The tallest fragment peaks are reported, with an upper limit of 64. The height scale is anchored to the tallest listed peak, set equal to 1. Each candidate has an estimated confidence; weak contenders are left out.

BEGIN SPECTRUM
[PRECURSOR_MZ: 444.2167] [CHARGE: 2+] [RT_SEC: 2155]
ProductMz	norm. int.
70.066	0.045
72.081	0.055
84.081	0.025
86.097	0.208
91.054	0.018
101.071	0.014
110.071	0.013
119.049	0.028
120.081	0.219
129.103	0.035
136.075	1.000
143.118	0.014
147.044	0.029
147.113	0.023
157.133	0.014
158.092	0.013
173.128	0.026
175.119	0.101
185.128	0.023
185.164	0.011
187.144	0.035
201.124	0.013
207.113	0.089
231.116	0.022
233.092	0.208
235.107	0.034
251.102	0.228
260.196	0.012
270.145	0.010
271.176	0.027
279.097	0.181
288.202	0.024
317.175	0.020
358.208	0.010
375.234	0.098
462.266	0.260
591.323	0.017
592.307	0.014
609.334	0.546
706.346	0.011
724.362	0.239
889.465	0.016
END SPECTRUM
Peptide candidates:
1. YDFSSIR (0.99)
Mods: none; Error: +0.4 ppm; Share of listed intensity explained: 83%; Backbone bonds with an ion: 6 of 6; Protein match: Tyrosyl-DNA phosphodiesterase (SMACR_01002, A0A8S8ZLD1); Position in protein: 326-332; Protein's organism: Sordaria macrospora; Observed mass: 886.419 Da
Labelled peaks:
immonium L/I 86.097
immonium F 120.081
immonium Y 136.075
y1-NH3 158.092
int(SI-CO) 173.128
y1 175.119
int(SI) 201.124
int(FS-CO) 207.113
int(FS) 235.107
a2 251.102
y2-NH3 271.176
b2 279.097
y2 288.202
y3-NH3 358.208
y3 375.234
y4 462.266
y5-H2O 591.323
y5-NH3 592.307
y5 609.334
y6-H2O 706.346
y6 724.362

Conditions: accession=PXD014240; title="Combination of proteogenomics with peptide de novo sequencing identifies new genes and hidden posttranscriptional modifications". The analysed material came from Sordaria macrospora. For digestion, trypsin was used.